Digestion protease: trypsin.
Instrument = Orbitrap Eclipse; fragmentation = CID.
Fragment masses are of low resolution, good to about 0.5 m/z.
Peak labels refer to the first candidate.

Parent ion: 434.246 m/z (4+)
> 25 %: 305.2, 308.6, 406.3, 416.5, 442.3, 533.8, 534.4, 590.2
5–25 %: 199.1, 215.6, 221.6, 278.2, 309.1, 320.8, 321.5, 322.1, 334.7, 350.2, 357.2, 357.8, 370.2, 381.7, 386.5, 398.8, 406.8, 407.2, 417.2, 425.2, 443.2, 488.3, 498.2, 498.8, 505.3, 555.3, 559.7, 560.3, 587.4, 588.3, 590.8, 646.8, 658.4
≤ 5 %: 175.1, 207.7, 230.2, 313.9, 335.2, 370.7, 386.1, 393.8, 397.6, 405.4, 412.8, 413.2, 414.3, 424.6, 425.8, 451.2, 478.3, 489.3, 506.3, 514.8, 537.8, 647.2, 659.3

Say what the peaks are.
175.1 is y1+, 308.6 is y5++, 416.5 is y7++, 498.2 is y8++, 533.8 is y9++, 590.2 is y10++, 442.3 is b1+, 555.3 is b2+, 334.7 is b3++, 370.2 is b4++, 559.7 is b7++, 414.3 is a1+, 278.2 is b2++ or y7+++, 443.2 is b1+ 13C

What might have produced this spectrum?
[TMTpro]-HIIAYTDGEVRR
ID confidence: secure
Runners-up: none

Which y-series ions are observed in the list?
y1, y5, y7, y8, y9 and y10.

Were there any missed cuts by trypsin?
1 missed: after R11.

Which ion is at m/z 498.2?
The peak at m/z 498.2 is the ion y8++, which here means the last 8 residues (YTDGEVRR), charge 2+.

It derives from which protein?
NUDIX hydrolase (KY5_3965c, A0A291QBZ0), residues 87 to 98.